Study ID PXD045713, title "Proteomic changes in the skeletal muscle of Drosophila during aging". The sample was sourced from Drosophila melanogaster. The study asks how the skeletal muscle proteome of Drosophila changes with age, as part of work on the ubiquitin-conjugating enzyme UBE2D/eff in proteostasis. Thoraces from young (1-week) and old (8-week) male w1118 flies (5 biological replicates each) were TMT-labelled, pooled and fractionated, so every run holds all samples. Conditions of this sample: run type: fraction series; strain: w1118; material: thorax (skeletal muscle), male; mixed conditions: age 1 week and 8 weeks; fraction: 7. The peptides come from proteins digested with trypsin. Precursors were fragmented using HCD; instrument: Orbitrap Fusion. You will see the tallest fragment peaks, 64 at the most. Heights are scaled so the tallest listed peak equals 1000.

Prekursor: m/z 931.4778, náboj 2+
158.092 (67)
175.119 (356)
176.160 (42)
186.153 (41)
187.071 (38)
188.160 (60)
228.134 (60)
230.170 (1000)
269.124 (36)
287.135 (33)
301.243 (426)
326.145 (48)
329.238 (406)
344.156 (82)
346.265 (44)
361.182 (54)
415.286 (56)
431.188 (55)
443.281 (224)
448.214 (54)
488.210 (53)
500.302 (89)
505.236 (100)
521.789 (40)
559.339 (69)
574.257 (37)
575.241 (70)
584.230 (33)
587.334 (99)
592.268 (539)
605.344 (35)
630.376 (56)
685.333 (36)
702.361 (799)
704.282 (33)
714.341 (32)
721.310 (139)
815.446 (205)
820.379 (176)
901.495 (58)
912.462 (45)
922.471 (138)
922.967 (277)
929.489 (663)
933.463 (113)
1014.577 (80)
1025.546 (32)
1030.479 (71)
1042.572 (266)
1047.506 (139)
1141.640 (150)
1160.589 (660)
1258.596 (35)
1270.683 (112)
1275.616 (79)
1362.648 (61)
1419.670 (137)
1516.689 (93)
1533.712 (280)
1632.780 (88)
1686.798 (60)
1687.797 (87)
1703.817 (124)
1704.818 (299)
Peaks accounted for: 175.119 -> y1 | 361.182 -> y3 | 448.214 -> y4 | 505.236 -> y5 | 592.268 -> y6 | 721.310 -> y7 | 820.379 -> y8 | 933.463 -> y9 | 1047.506 -> y10 | 1160.589 -> y11 | 1275.616 -> y12 | 1362.648 -> y13 | 1419.670 -> y14 | 1533.712 -> y15 | 329.238 -> b1 | 443.281 -> b2 | 500.302 -> b3 | 587.334 -> b4 | 702.361 -> b5 | 815.446 -> b6 | 929.489 -> b7 | 1042.572 -> b8 | 1141.640 -> b9 | 1270.683 -> b10 | 158.092 -> y1-NH3 | 287.135 -> y2-NH3 | 344.156 -> y3-NH3 | 431.188 -> y4-NH3 | 488.210 -> y5-NH3 | 574.257 -> y6-H2O | 575.241 -> y6-NH3 | 704.282 -> y7-NH3 | 1030.479 -> y10-NH3 | 1258.596 -> y12-NH3 | 1516.689 -> y15-NH3 | 685.333 -> b5-NH3 | 912.462 -> b7-NH3 | 1025.546 -> b8-NH3 | 301.243 -> a1 | 415.286 -> a2 | 559.339 -> a4 | 901.495 -> a7 | 1014.577 -> a8 | 922.471 -> parent-H2O++ | 922.967 -> parent-NH3++ | 187.071 -> GE internal | 228.134 -> LN internal | 230.170 -> cleaved tag
Best hit: (+229.16)-VNGSDLNIVESGSGER - confident, 99%
Modifications: a TMT 6/10/11-plex tag on the N-terminus | Chemical formula: C73[13C]4H129N22[15N]O30 | Precursor error: +1.6 ppm | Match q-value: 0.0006 | Measured neutral mass: 1860.941 Da | Residues whose order the peaks leave open: G14-E15